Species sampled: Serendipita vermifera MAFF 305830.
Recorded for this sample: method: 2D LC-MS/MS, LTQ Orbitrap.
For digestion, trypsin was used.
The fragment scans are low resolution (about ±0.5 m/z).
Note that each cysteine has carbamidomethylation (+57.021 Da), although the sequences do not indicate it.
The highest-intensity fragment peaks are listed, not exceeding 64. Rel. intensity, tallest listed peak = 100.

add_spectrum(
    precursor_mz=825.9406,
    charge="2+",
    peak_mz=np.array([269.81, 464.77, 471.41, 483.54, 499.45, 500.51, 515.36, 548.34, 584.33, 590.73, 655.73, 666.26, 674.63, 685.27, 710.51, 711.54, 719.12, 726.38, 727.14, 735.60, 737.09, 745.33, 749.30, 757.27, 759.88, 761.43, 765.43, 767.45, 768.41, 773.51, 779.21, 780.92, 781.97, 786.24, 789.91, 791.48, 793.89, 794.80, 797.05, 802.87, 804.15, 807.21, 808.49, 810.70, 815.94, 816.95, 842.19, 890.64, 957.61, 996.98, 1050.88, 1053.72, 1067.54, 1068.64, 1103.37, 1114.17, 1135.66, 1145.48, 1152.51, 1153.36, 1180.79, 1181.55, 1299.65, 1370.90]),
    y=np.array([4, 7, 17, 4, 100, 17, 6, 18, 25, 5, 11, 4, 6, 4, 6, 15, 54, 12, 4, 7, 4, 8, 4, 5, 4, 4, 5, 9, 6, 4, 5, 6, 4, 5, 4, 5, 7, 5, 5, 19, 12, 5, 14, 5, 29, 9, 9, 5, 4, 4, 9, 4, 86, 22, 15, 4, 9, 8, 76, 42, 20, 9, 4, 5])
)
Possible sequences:
1. DIEILPDEAGVPQVR - secure, 99%
PTMs: none
Precursor error: +2.5 ppm
Explained intensity: 51%
Protein match: Fatty acid synthase subunit alpha (M408DRAFT_326101, A0A0C3BPJ7)
Organism: Serendipita vermifera
Observed mass: 1649.867 Da
Stretches of unproven order: D1-I4, P6-E8, P12-R15
What each peak is: 471.41 is b4 | 499.45 is y4 | 500.51 is y4 iso1 | 584.33 is b5 | 655.73 is y6 | 726.38 is y7 | 1053.72 is b10 | 1067.54 is y10 | 1068.64 is y10 iso1 | 1152.51 is b11 | 1153.36 is b11 iso1 | 1180.79 is y11